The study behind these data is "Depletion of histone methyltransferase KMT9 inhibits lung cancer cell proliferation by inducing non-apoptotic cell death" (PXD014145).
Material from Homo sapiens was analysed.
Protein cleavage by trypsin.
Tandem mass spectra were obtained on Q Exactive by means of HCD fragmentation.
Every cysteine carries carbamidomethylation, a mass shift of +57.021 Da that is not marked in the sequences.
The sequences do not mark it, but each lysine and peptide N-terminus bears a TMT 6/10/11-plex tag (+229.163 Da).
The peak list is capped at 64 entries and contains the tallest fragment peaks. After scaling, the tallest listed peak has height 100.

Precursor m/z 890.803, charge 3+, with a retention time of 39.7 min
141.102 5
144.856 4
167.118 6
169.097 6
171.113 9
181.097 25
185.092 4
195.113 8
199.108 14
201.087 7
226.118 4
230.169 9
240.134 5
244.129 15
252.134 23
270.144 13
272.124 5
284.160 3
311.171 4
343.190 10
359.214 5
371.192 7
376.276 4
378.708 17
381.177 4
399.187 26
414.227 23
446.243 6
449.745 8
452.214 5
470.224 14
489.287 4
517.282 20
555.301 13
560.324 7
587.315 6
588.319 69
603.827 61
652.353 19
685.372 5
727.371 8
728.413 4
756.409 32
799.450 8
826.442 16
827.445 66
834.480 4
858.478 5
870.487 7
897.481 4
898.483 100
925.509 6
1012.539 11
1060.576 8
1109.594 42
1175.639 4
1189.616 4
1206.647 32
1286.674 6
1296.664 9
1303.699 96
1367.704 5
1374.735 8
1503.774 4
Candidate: ESAAPAAAPTAEAPPPSVVTRPEPQ
Probability correct: 99%
PTMs: only the fixed ones; Formula: C114[13C]4H189N30[15N]O39; Monoisotopic mass: 2669.3863 Da; Intensity explained: 89%; Bond coverage: 19 of 24; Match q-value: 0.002; Protein match: Probable ATP-dependent RNA helicase DDX17 (DDX17, Q92841); Protein positions: 36-60; Species: Homo sapiens; Termini: one end was not made by the enzyme
Fragment ions: y2 at 244.129, y4 at 470.224, y6 at 727.371, y7 at 826.442, y8 at 925.509, y9 at 1012.539, y10 at 1109.594, y10(2+) at 555.301, y11 at 1206.647, y11(2+) at 603.827, y12 at 1303.699, y12(2+) at 652.353, y13 at 1374.735, y14 at 1503.774, b1 at 359.214, b2 at 446.243, b3 at 517.282, b4 at 588.319, b5 at 685.372, b6 at 756.409, b7 at 827.445, b8 at 898.483, b12 at 1296.664, b13 at 1367.704, y2-H2O at 226.118, y4-H2O at 452.214, y11-NH3 at 1189.616, y12-NH3 at 1286.674, a3 at 489.287, a4 at 560.324, a6 at 728.413, a7 at 799.450, a8 at 870.487, int AP-CO at 141.102, int PP-CO at 167.118, int AP at 169.097, int PT-CO at 171.113, int PT-H2O at 181.097, int PS at 185.092, int PP at 195.113, int PT at 199.108, int AE at 201.087, int AAP at 240.134, int APT-H2O at 252.134, int APT at 270.144, int AEA at 272.124, int PSV at 284.160, int AAPA at 311.171, int PTAE at 399.187, cleaved tag at 230.169